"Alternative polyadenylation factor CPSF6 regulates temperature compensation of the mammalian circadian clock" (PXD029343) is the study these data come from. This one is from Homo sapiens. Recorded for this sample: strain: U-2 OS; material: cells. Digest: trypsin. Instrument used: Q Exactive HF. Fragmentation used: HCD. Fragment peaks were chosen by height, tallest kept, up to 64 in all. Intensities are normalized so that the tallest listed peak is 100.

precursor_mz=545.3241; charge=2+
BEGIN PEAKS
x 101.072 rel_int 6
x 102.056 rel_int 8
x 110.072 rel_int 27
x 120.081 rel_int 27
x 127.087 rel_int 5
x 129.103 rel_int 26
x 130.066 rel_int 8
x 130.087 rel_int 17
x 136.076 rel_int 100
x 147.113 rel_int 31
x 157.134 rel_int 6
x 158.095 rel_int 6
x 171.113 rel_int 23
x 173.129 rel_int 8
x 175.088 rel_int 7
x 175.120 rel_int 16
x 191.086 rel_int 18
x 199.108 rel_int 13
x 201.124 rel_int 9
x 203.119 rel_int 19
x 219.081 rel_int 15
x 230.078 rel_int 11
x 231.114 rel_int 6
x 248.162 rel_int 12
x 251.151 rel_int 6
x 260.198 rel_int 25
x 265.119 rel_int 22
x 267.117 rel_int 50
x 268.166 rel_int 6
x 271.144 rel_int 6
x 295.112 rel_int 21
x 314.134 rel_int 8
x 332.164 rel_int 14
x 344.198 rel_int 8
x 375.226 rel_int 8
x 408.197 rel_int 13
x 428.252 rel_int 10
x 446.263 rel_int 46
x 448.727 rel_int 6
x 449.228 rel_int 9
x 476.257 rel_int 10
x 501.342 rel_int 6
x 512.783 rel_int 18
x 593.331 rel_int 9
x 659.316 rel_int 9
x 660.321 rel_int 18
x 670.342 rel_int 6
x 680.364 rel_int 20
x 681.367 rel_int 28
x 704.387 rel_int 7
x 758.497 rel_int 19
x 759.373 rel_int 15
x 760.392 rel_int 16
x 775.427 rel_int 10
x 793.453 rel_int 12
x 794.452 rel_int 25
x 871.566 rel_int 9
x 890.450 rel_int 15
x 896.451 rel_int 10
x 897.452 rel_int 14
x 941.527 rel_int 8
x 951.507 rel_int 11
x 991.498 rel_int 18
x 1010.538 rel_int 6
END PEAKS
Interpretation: M(+15.99)AISAVAGILK
Match probability: 0.90
Close rivals: none found
Modified residues: oxidation on M1
Chemical formula: C48H88N12O14S
Calculated monoisotopic mass: 1088.6264 Da
Share of listed intensity explained: 17%
Protein match: Proteasome activator complex subunit 4 (PSME4, Q14997)
Protein positions: 1203-1213
Taxon: Homo sapiens
Fragment annotation: 129.103 [y1-H2O] | 130.087 [y1-NH3] | 147.113 [y1] | 191.086 [a2] | 219.081 [b2] | 260.198 [y2] | 268.166 [b3-CH4SO] | 332.164 [b3] | 501.342 [y5] | 871.566 [y9]
Further peaks fit a co-eluting peptide: M(+15.99)FLSFPTTK (2+), giving 248.162 [y2] | 295.112 [b2] | 408.197 [b3] | 446.263 [y4] | 593.331 [y5] | 680.364 [y6] | 793.453 [y7]